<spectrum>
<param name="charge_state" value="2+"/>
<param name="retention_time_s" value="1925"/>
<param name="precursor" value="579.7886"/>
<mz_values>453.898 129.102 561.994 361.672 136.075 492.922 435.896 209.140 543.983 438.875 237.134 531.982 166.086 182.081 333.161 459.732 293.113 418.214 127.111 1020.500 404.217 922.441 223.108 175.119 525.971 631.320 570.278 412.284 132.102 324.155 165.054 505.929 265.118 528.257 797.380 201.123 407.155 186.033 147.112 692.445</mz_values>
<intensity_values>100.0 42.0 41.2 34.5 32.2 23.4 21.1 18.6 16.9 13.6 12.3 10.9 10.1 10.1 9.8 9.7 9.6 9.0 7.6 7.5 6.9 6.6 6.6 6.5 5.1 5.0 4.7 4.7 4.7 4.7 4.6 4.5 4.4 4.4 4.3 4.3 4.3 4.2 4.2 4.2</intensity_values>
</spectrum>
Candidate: HVYQHGLTGF (99%)
Modified residues: none | Chemical formula: C54H75N15O14 | Theoretical neutral mass: 1157.5618 Da | Precursor error: +0.7 ppm | Backbone bonds with an ion: 7 of 9 | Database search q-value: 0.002 | Protein match: Bcl-2 homologous antagonist/killer (BAK1, Q16611) | Position in protein: 141-150 | Species: Homo sapiens | Neutral mass: 1157.563 Da
Fragment matches:
m/z 361.67: b6²⁺
m/z 136.08: immonium Y
m/z 209.14: a2
m/z 237.13: b2
m/z 166.09: y1
m/z 333.16: b5²⁺
m/z 459.73: b8-H2O²⁺
m/z 418.21: b7²⁺
m/z 922.44: y8
m/z 223.11: y2
m/z 631.32: y6
m/z 324.16: y3
m/z 528.26: b4

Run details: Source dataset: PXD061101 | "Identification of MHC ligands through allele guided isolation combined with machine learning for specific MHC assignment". The sample originates from Homo sapiens. Sample conditions: strain: LP-1; material: cell line MHC class I immunopeptides; extract: sequential acetonitrile elution (mix). Protease digestion: not performed. Note that the data were acquired on Q Exactive with HCD fragmentation.